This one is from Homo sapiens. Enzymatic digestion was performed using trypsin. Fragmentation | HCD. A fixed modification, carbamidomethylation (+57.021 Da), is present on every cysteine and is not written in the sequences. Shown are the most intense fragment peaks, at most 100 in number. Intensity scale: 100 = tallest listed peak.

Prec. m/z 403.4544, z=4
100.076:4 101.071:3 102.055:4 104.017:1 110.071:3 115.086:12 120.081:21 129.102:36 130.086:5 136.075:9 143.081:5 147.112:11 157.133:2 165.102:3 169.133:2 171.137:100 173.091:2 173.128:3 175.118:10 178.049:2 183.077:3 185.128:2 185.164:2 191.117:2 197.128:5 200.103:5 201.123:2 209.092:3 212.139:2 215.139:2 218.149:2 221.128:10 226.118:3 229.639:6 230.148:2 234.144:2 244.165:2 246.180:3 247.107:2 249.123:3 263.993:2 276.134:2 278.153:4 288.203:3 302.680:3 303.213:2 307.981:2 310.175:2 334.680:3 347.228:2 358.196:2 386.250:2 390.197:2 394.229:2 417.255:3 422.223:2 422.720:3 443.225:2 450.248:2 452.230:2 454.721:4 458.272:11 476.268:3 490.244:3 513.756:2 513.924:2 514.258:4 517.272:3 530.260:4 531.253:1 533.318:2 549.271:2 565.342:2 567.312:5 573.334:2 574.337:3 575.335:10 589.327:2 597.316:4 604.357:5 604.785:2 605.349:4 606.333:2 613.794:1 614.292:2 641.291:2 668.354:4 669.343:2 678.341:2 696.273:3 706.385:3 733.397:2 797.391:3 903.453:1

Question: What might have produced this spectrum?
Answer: AANKEATQEAFM(+15.99)KR
ID confidence: very strong

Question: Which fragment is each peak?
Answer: 175.118 -> y1 | 303.213 -> y2 | 450.248 -> y3 | 597.316 -> y4 | 668.354 -> y5 | 334.680 -> y5 2+ | 797.391 -> y6 | 513.756 -> y8 2+ | 549.271 -> y9 2+ | 613.794 -> y10 2+ | 452.230 -> y11 3+ | 490.244 -> y12 3+ | 513.924 -> y13 3+ | 143.081 -> b2 | 514.258 -> b5 | 386.250 -> y3-CH4SO | 533.318 -> y4-CH4SO | 604.357 -> y5-CH4SO | 302.680 -> y5-CH4SO 2+ | 733.397 -> y6-CH4SO | 390.197 -> y6-H2O 2+ | 454.721 -> y7-NH3 2+ | 517.272 -> y9-CH4SO 2+ | 604.785 -> y10-H2O 2+ | 249.123 -> b5-NH3 2+ | 115.086 -> a2 | 443.225 -> ANKE internal | 101.071 -> imm Q | 102.055 -> imm E | 120.081 -> imm F

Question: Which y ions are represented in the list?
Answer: y1, y2, y3, y4, y5, y6, y8, y9, y10, y11, y12 and y13.